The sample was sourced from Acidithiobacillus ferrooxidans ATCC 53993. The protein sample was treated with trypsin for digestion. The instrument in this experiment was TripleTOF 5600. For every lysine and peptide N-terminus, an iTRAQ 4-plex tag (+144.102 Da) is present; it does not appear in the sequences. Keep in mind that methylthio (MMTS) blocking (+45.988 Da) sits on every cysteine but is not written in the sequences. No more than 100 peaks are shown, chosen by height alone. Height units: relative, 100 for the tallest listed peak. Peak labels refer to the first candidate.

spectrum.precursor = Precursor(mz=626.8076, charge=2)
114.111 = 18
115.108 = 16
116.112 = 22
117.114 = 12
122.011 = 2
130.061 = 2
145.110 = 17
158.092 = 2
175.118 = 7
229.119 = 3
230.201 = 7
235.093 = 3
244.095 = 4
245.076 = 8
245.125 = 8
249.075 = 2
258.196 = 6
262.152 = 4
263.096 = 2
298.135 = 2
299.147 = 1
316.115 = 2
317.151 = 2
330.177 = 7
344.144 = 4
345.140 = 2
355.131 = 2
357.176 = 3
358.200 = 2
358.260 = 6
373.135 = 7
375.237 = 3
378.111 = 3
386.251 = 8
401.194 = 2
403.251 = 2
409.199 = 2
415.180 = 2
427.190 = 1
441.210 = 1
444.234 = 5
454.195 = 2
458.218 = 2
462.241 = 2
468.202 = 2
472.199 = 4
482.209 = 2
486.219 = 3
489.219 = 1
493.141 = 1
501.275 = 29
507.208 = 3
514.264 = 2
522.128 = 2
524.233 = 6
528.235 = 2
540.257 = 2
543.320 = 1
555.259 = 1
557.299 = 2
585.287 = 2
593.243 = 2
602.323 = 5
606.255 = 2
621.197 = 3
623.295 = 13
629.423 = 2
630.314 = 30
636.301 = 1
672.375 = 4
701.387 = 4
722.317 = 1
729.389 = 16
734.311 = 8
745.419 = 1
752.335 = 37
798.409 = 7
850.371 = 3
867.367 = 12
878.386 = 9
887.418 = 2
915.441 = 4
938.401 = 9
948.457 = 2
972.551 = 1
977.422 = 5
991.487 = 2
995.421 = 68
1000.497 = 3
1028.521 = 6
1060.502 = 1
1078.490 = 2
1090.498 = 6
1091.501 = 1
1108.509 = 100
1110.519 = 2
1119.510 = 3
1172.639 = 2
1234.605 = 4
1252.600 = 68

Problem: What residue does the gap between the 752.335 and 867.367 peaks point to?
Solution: Difference 115.032, in line with aspartate (D) (residue mass 115.027).

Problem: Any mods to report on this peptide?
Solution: No reportable modification.

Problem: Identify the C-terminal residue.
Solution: Arginine (R)

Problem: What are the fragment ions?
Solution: 175.118 [y1], 262.152 [y2], 375.237 [y3], 524.233 [y4], 623.295 [y5], 752.335 [y6], 867.367 [y7], 938.401 [y8], 995.421 [y9], 258.196 [b1], 386.251 [b3], 501.275 [b4], 630.314 [b5], 729.389 [b6], 878.386 [b7], 991.487 [b8], 1078.490 [b9], 158.092 [y1-17], 245.125 [y2-17], 507.208 [y4-17], 977.422 [y9-18], 489.219 [y9-18^2], 1060.502 [b9-18], 230.201 [a1], 358.260 [a3], 602.323 [a5], 229.119 [internal EV], 245.076 [internal DE], 316.115 [internal ADE], 344.144 [internal DEV], 373.135 [internal GADE], 415.180 [internal ADEV], 493.141 [internal DEVC], 145.110 [whole tag], 114.111 [tag reporter], 115.108 [tag reporter], 116.112 [tag reporter], 117.114 [tag reporter]

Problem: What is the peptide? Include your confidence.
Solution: LGADEVCISR
Estimated confidence: almost certain, 99%

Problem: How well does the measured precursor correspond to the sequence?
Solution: theoretical_mz=626.8109; error=-5.3 ppm.

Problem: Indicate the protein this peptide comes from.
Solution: NAD(P)-dependent alcohol dehydrogenase (DN052_02750, A0A2W1K7R5), residues 218 to 227.